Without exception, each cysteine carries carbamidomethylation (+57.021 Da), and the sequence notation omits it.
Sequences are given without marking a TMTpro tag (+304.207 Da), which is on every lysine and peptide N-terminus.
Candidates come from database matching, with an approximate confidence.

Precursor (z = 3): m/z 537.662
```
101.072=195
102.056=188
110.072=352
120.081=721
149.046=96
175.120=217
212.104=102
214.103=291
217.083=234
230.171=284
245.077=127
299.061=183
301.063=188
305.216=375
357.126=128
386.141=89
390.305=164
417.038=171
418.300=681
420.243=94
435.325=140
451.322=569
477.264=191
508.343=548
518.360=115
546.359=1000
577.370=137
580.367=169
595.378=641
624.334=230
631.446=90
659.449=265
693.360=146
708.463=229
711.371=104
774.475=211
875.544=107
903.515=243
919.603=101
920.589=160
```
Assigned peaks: 451.322 is y1, 508.343 is y2, 595.378 is y3, 708.463 is y4, 418.300 is b1, 546.359 is b2, 659.449 is b3, 774.475 is b4, 903.515 is b5, 577.370 is y3-H2O, 390.305 is a1, 518.360 is a2, 631.446 is a3, 217.083 is internal DE-CO, 245.077 is internal DE, 101.072 is imm Q, 102.056 is imm E, 305.216 is intact tag
Call: LQIDELSGK (99%)
Bonds covered: 8 of 8 | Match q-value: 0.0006 | Source protein: Microtubule cross-linking factor 1 (Mtcl1, Q3UHU5) | Protein positions: 695-703 | Organism: Mus musculus | Measured neutral mass: 1609.964 Da | Residues whose order the peaks leave open: none

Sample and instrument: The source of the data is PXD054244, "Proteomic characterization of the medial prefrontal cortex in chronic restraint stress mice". The biological material was derived from Mus musculus. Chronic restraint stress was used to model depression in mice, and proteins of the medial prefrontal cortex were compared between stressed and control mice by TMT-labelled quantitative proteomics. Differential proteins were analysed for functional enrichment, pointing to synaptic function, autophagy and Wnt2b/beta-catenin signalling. Sample conditions: material: medial prefrontal cortex. Digestion protease: trypsin. Spectra were acquired on Orbitrap Fusion Lumos.